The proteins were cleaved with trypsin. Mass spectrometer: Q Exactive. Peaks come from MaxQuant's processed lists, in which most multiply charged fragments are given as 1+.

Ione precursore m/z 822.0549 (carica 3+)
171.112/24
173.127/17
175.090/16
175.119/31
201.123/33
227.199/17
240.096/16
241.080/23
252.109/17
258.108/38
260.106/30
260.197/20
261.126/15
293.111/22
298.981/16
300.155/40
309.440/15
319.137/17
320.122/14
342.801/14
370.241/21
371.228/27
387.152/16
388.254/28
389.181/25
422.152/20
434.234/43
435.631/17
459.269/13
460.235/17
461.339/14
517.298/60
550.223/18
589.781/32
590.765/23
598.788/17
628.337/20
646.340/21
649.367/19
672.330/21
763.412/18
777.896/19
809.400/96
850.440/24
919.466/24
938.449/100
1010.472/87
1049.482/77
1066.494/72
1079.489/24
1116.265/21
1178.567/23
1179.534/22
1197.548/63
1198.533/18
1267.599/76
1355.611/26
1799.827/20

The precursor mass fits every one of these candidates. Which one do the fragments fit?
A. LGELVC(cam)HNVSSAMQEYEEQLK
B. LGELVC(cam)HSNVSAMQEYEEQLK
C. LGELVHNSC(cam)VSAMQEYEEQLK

C: LGELVHNSC(cam)VSAMQEYEEQLK. A count of matched b and y ions gives 14 for A, 15 for B and 17 for C.

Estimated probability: 99%
Annotation:
171.112 → b2
240.096 → internal QE-H2O
252.109 → internal HN
258.108 → internal QE
260.106 → internal C(cam)V
260.197 → y2
293.111 → internal EY
300.155 → b3
370.241 → y3-H2O
371.228 → y3-NH3
387.152 → internal EEQ
388.254 → y3
422.152 → internal EYE
517.298 → y4
589.781 → b11-H2O++
590.765 → y9-NH3++
598.788 → b11++
628.337 → y5-H2O
646.340 → y5
649.367 → b6
763.412 → b7
809.400 → y6
850.440 → b8
938.449 → y7
1010.472 → b9
1049.482 → y8-NH3
1066.494 → y8
1178.567 → b11-H2O
1179.534 → b11-NH3
1197.548 → y9
1267.599 → b12
1355.611 → y11